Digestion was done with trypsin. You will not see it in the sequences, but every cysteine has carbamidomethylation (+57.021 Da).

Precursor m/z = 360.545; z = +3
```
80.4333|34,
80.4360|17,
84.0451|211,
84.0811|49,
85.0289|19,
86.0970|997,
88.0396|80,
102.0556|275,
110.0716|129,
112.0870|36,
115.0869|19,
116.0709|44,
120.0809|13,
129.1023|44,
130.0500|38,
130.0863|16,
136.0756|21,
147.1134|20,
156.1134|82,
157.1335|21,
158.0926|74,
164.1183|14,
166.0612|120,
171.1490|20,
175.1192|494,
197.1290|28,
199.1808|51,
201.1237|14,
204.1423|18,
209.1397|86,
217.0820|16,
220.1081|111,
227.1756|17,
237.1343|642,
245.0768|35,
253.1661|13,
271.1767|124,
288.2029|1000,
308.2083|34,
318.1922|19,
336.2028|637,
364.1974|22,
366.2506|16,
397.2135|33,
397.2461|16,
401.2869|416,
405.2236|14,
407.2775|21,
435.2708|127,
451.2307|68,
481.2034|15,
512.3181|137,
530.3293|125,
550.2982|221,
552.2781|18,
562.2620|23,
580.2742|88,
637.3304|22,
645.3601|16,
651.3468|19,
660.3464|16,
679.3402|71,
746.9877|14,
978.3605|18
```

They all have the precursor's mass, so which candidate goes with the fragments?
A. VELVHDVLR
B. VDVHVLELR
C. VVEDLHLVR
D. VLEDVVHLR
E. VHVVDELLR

E

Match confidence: 99%
Peak identities: 175.12 y1, 288.20 y2, 401.29 y3, 530.33 y4, 645.36 y5, 237.13 b2, 336.20 b3, 435.27 b4, 550.30 b5, 679.34 b6, 158.09 y1-17, 271.18 y2-17, 512.32 y4-18, 318.19 b3-18, 209.14 a2, 308.21 a3, 407.28 a4, 651.35 a6, 199.18 int(LL-28), 217.08 int(DE-28), 227.18 int(LL), 245.08 int(DE), 451.23 int(HVVD), 84.05 immonium E-18, 86.10 immonium L/I, 88.04 immonium D, 102.06 immonium E, 110.07 immonium H, 112.09 immonium R-17